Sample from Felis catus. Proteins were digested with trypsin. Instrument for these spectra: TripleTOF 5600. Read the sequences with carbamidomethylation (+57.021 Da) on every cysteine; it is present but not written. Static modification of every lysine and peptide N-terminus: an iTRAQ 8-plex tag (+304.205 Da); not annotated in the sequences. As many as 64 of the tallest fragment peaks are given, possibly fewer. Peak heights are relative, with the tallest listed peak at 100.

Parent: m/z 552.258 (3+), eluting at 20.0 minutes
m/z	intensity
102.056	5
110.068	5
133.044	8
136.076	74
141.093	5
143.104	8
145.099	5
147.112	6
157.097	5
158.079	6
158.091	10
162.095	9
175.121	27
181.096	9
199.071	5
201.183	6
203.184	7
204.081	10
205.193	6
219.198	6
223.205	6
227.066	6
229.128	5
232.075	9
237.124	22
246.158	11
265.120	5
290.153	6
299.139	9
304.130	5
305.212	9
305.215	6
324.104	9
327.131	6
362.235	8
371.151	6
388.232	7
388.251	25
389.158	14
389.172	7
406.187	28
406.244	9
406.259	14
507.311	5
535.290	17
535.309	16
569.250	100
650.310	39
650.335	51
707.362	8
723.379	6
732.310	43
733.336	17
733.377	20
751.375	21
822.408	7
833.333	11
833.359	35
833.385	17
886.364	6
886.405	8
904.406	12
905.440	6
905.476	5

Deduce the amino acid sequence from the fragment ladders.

Precursor neutral mass is 1653.752 Da (m/z 552.258, charge state 3+).

y ladder, starting at 19.018 for water plus a proton, read from the C-terminus:
y1 175.121: +156.103 = R
y2 246.158: +71.037 = A
y3 406.187: +160.029 = C(+57.02)
y4 569.250: +163.063 = Y
y5 732.310: +163.060 = Y
y6 833.359: +101.049 = T
y7 904.406: +71.047 = A
Step from the last y ion to MH+: 750.35 = an open gap

Start at 1.007 (a proton) and follow the b series from the N-terminus:
b1 406.259: +405.252 = T with the terminal +304.21
b2 535.309: +129.050 = E
b3 650.335: +115.026 = D
b4 751.375: +101.040 = T
b5 822.408: +71.033 = A

The peptide matched here is TEDTATYYCAR; its mass is calculated as 1653.761 Da.

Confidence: 0.99
Ions assigned: [(102.056, "Imm-E"), (133.044, "Imm-C(cam)"), (136.076, "Imm-Y"), (158.091, "y1-NH3+"), (175.121, "y1+"), (204.081, "int. CA-CO"), (229.128, "y2-NH3+"), (232.075, "int. CA"), (237.124, "int. TY-CO"), (246.158, "y2+"), (265.120, "int. TY"), (299.139, "int. YY-CO"), (305.212, "intact tag"), (324.104, "int. YC"), (327.131, "int. YY"), (389.158, "y3-NH3+"), (406.187, "y3+"), (406.259, "b1+"), (507.311, "a2+"), (535.309, "b2+"), (569.250, "y4+"), (650.335, "b3+"), (723.379, "a4+"), (732.310, "y5+"), (733.377, "b4-H2O+"), (751.375, "b4+"), (822.408, "b5+"), (833.359, "y6+"), (886.405, "y7-H2O+"), (904.406, "y7+"), (905.440, "b6-H2O+")]